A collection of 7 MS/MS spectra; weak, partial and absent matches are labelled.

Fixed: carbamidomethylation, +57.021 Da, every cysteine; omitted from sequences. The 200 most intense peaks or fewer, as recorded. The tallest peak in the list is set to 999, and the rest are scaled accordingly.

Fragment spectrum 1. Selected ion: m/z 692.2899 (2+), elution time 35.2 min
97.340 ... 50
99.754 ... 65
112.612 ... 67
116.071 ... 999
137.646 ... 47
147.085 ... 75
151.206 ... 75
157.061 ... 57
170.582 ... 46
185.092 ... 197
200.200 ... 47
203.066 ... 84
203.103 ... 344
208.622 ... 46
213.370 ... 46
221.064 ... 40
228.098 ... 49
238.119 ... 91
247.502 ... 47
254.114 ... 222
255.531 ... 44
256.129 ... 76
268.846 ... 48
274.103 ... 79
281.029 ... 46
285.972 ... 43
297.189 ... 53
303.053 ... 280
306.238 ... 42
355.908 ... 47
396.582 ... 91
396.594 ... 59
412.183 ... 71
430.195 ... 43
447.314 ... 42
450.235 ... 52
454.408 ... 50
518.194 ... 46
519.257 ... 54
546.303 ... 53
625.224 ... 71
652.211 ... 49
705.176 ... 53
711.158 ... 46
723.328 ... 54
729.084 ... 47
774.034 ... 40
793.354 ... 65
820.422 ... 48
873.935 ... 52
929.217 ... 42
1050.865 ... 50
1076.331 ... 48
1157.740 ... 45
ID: SDASSPTIS[+79.9663]PASSP
Estimated confidence: 75%
Runners-up: SDASSPTISPAS[+79.9663]SP, probability 5%; SDASS[+79.9663]PTISPASSP, probability 5%
The site of the modification is ambiguous.
Fragment matches (best match): 116.071: y1; 203.103: y2; 185.092: y2-H2O; 238.119: int PAS-H2O; 203.066: b2; 274.103: b3; 256.129: int PAS; 625.224: y6

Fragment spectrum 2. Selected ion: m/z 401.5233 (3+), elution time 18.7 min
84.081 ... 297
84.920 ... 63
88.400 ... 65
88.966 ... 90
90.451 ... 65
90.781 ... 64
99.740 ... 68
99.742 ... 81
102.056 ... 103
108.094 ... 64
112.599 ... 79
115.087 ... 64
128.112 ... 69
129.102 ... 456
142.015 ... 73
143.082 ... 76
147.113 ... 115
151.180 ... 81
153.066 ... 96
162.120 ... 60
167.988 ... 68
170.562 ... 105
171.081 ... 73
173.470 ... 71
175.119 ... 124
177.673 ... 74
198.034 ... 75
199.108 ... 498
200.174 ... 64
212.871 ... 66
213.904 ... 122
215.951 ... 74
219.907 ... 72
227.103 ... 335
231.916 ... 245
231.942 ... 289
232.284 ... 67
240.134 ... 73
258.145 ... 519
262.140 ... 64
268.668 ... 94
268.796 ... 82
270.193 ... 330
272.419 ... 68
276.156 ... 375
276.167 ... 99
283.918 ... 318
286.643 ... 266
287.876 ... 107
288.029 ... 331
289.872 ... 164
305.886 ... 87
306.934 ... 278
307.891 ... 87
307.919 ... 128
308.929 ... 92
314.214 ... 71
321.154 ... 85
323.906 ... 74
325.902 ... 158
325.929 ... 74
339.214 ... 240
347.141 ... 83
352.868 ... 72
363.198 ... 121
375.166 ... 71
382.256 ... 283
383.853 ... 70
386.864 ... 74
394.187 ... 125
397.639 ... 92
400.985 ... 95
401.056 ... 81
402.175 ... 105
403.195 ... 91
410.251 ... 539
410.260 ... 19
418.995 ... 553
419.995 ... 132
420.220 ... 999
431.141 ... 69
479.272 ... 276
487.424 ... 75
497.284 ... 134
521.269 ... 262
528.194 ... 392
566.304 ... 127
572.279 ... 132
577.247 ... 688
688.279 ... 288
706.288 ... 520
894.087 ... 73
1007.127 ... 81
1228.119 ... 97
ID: RLS[+79.9663]ASSTGSTR
Estimated confidence: 90%
Runners-up: RLSAS[+79.9663]STGSTR, probability 5%
The site of the modification is ambiguous.
Order taken from the database: R1-L2, S3-S6
Fragment matches (best match): 420.220: y4; 577.247: b5-H2O; 410.251: b4-H3PO4; 270.193: b2; 521.269: y5; 339.214: b3-H3PO4; 497.284: b5-H3PO4; 175.119: y1; 363.198: y3; 276.167: y2; 403.195: y4-NH3

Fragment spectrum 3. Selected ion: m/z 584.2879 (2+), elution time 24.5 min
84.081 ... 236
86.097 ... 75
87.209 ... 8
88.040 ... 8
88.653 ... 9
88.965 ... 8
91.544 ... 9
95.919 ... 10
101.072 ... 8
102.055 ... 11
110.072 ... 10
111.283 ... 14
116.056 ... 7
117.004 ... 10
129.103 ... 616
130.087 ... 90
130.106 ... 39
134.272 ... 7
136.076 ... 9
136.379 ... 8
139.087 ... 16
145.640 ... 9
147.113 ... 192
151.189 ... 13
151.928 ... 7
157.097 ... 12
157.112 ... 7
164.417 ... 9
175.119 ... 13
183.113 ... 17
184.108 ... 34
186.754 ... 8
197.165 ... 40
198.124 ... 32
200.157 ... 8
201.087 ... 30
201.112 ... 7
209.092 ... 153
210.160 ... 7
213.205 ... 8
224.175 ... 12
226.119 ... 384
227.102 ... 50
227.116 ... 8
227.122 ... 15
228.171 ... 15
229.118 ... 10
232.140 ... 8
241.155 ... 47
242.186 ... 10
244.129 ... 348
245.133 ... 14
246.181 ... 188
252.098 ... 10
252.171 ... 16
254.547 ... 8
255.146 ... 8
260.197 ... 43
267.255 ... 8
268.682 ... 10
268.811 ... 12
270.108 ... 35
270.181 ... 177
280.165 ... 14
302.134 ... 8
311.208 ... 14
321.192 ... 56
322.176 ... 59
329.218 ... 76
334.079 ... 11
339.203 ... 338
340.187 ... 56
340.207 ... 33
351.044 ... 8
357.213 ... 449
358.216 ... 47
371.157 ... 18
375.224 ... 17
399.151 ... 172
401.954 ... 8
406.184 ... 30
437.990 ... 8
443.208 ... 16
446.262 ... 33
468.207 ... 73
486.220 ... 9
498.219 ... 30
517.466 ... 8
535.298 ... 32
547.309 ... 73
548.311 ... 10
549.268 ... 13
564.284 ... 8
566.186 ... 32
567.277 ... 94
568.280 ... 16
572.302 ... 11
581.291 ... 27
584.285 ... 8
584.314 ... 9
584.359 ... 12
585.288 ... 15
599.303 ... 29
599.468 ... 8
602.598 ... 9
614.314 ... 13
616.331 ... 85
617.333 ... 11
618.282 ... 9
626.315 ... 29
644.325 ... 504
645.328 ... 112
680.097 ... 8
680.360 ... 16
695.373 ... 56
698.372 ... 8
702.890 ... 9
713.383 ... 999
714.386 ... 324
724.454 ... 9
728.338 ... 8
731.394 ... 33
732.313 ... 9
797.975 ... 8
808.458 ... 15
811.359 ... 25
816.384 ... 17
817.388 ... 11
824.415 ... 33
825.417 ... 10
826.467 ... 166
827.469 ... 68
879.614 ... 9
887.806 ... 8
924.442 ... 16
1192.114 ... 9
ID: DKLPS[+79.9663]TAEVK
Estimated confidence: 98%
Order taken from the database: D1-K2, P4-S5
Fragment matches: 713.383: y7-H3PO4; 129.103: y1-H2O; 357.213: b3; 226.119: b2-H2O; 244.129: b2; 339.203: b3-H2O; 714.386: y7-H3PO4+i; 84.081: imm K-NH3; 147.113: y1; 246.181: y2; 826.467: y8-H3PO4; 130.087: y1-NH3; 616.331: y6-H3PO4; 329.218: a3; 86.097: imm L/I; 547.309: y5; 827.469: y8-H3PO4+i; 340.187: b3-NH3; 695.373: b7-H3PO4; 227.102: b2-NH3; 358.216: b3+i; 130.106: y1-H2O+i; 824.415: b8-H3PO4; 446.262: y4; 340.207: b3-H2O+i; 535.298: precursor-H3PO4^2; 566.186: int PS[+79.9663]TAE; 406.184: y7^2; 201.087: int AE; 811.359: y7; 375.224: y3; 924.442: y8; 228.171: y2-H2O; 227.122: b2-H2O+i; 245.133: b2+i; 617.333: y6-H3PO4+i; 102.055: imm E; 548.311: y5+i; 825.417: b8-H3PO4+i; 229.118: int EV; 242.186: int KL; 584.285: precursor^2; 88.040: a1; 302.134: b5-H2O^2

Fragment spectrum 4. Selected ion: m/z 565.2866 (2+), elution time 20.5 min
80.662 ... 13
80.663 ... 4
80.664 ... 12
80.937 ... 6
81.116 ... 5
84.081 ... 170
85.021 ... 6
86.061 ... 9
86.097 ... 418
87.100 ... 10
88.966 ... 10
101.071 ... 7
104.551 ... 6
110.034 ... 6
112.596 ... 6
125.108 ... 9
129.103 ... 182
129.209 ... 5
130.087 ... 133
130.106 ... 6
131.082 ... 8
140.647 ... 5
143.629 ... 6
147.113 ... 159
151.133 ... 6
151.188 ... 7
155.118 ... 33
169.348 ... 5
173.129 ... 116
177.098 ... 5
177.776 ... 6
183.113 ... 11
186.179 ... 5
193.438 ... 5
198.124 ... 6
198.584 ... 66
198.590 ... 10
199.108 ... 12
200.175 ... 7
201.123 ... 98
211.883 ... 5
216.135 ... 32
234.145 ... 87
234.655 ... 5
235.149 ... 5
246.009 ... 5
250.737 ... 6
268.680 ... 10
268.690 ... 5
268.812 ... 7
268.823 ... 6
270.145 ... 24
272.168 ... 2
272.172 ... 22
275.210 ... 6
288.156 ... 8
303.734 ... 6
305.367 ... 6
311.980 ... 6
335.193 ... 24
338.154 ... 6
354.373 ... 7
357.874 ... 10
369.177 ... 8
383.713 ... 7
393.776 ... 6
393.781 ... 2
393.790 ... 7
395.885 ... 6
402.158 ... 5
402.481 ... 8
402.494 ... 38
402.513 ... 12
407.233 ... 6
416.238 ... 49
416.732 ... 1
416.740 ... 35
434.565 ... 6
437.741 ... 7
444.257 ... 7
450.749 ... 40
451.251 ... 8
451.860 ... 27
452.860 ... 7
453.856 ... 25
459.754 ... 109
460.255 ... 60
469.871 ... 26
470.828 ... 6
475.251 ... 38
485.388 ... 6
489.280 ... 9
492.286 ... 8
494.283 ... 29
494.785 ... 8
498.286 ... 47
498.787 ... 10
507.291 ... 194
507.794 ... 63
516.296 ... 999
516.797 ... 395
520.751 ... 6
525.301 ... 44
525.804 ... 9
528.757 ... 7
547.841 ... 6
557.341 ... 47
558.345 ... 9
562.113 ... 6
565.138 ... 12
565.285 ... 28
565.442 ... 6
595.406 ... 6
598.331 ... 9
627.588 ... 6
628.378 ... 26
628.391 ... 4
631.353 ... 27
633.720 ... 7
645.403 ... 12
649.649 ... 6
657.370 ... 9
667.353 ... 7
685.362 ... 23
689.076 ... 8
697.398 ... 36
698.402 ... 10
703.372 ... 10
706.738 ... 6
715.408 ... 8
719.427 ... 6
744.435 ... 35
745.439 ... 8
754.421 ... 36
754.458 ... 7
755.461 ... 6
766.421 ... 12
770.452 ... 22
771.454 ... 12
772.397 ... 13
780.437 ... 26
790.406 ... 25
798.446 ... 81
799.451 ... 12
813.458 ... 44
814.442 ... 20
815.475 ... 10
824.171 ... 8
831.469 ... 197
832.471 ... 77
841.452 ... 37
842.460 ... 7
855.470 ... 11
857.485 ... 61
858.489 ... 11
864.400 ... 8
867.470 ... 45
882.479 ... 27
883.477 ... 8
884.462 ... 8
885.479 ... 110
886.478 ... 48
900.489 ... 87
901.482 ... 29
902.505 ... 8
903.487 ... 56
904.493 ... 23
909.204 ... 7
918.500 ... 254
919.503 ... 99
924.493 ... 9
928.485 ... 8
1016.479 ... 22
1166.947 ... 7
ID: LSSLRAS[+79.9663]TSK
Estimated confidence: 98%
Order taken from the database: L4-R5
Fragment matches: 516.296: precursor-H3PO4^2; 86.097: imm L/I; 516.797: precursor-H3PO4^2+i; 918.500: y9-H3PO4; 831.469: y8-H3PO4; 129.103: y1-H2O; 84.081: imm K-NH3; 147.113: y1; 130.087: y1-NH3; 173.129: a2; 885.479: b9-H3PO4; 459.754: y9-H3PO4^2; 919.503: y9-H3PO4+i; 201.123: b2; 234.145: y2; 798.446: b8-H3PO4; 832.471: y8-H3PO4+i; 460.255: y9-H3PO4^2+i; 416.238: y8-H3PO4^2; 886.478: b9-H3PO4+i; 557.341: b5; 475.251: y5-H3PO4; 697.398: b7-H3PO4; 744.435: y7-H3PO4; 416.740: y8-H3PO4^2+i; 216.135: y2-H2O; 565.285: precursor^2; 631.353: y6-H3PO4; 628.378: b6; 270.145: b3-H2O; 335.193: y3; 1016.479: y9; 799.451: b8-H3PO4+i; 183.113: b2-H2O; 87.100: imm L/I+i; 698.402: b7-H3PO4+i; 558.345: b5+i; 288.156: b3; 745.439: y7-H3PO4+i; 444.257: int SSLR; 130.106: y1-H2O+i; 235.149: y2+i

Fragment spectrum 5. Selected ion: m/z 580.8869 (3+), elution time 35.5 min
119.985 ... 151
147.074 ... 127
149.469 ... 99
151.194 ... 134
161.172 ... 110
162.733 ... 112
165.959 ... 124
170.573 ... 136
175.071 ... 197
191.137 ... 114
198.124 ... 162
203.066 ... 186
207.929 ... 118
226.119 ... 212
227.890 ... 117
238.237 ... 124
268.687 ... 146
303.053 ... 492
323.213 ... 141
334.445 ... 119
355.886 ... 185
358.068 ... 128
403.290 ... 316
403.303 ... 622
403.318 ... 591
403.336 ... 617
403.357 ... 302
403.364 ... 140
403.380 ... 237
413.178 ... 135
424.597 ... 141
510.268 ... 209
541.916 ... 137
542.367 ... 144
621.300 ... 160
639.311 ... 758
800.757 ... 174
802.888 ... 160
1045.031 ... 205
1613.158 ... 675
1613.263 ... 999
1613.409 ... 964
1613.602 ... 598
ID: DSDSVCDS[+79.9663]GVETSFR
Estimated confidence: 35%
Runners-up: DSDS[+79.9663]VCDSGVETSFR, probability 25%
The site of the modification is ambiguous.
Fragment matches (best match): 639.311: y5; 510.268: y4; 175.071: a2; 203.066: b2; 621.300: y5-H2O

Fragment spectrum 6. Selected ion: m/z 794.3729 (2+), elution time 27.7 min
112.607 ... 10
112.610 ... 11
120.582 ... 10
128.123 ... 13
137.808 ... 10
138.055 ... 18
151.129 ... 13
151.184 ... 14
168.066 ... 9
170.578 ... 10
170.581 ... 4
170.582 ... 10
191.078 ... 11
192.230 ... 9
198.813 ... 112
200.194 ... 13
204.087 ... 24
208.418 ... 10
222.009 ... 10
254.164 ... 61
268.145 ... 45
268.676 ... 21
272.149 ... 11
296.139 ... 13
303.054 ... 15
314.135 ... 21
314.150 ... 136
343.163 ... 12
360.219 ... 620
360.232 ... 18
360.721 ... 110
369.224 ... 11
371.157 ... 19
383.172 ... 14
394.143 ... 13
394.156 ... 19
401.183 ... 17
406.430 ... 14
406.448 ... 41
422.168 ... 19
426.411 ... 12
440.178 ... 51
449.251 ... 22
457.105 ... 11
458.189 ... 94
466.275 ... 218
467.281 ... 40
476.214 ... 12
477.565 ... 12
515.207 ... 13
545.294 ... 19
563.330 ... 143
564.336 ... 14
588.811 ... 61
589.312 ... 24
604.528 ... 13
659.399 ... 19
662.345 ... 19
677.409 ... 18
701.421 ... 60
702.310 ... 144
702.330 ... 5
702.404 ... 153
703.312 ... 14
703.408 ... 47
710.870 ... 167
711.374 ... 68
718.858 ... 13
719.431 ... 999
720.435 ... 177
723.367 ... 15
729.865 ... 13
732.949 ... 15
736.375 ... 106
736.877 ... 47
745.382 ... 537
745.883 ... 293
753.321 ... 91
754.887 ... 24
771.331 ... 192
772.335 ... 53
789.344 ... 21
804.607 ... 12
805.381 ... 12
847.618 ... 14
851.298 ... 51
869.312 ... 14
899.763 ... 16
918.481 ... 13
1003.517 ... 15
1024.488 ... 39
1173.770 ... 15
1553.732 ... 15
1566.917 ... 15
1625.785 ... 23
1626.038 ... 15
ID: S[+79.9663]PFSGPTDPRPPPR
Estimated confidence: 99%
Order taken from the database: G5-D8, P9-R10, P12-R14
Fragment matches: 719.431: y6; 745.382: precursor-H3PO4^2; 745.883: precursor-H3PO4^2+i; 466.275: y4; 771.331: b8-H3PO4; 720.435: y6+i; 710.870: y13^2; 702.404: y6-NH3; 314.150: b3-H3PO4; 711.374: y13^2+i; 588.811: y11^2; 772.335: b8-H3PO4+i; 851.298: b8-H2O; 703.408: y6-NH3+i; 467.281: y4+i; 1024.488: b10-H3PO4; 589.312: y11^2+i; 449.251: y4-NH3; 314.135: int PTD; 371.157: int GPTD; 662.345: y12^2; 545.294: y10^2; 401.183: b4-H3PO4; 869.312: b8; 918.481: y8-NH3; 343.163: int SGPT; 369.224: y3

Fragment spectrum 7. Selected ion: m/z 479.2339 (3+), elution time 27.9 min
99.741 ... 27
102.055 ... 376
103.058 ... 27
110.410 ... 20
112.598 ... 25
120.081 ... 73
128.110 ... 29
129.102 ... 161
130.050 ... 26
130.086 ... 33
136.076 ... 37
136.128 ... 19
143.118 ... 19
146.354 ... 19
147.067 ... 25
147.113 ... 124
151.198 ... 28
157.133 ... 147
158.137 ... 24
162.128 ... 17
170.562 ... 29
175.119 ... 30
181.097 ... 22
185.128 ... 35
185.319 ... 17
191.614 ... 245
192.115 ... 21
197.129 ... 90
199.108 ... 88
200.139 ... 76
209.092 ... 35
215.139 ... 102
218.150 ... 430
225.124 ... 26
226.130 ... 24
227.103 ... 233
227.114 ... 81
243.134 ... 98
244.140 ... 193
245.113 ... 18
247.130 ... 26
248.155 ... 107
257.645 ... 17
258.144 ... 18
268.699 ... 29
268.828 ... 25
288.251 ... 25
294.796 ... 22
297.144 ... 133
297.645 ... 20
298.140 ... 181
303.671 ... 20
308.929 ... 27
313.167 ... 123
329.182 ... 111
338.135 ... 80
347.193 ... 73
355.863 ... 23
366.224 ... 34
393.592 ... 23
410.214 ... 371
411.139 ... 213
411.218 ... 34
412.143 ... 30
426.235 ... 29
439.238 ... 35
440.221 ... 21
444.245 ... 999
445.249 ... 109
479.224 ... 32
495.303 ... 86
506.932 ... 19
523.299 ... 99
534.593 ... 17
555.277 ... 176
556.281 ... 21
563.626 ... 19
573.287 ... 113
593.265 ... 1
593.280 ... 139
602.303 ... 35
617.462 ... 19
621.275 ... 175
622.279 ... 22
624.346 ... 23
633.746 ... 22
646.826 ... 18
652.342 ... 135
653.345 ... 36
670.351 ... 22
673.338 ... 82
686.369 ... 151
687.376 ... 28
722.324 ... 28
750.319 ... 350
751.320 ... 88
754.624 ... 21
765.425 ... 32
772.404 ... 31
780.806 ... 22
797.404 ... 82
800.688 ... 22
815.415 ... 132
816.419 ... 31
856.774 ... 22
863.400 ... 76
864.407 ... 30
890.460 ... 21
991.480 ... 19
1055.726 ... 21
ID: SRS[+79.9663]PLELEPEAK
Estimated confidence: 99%
Order taken from the database: S1-R2, P4-L5
Fragment matches: 444.245: y4; 218.150: y2; 102.055: imm E; 410.214: b4-H3PO4; 750.319: b6; 227.103: int EP; 411.139: b3; 244.140: b2; 298.140: int PEA; 555.277: y5-H2O; 621.275: b5; 129.102: y1-H2O; 686.369: y6; 593.280: a5; 652.342: b6-H3PO4; 815.415: y7; 147.113: y1; 573.287: y5; 329.182: y3-H2O; 445.249: y4+i; 215.139: int LE-CO; 523.299: b5-H3PO4; 243.134: int LE; 751.320: b6+i; 199.108: int EP-CO; 797.404: y7-H2O; 227.114: b2-NH3; 200.139: y2-H2O; 863.400: b7; 347.193: y3; 653.345: b6-H3PO4+i; 209.092: int EP-H2O; 411.218: b4-H3PO4+i; 130.086: y1-NH3; 765.425: b7-H3PO4; 816.419: y7+i; 412.143: b3+i; 864.407: b7+i; 426.235: y4-H2O; 687.376: y6+i; 722.324: a6; 103.058: imm E+i; 225.124: int LE-H2O; 622.279: b5+i; 556.281: y5-H2O+i

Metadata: This sample is of Homo sapiens origin. Sample conditions: strain: U2OS expressing HA-RelA; material: HA-RelA immunoprecipitate from cell lysate; genotype: stable HA-RelA expression; extract: TiO2 phosphopeptide enrichment; medium: DMEM with 10% fetal bovine serum. Proteolytic enzyme: trypsin. Fragment spectra were generated by CID and measured on Q Exactive HF.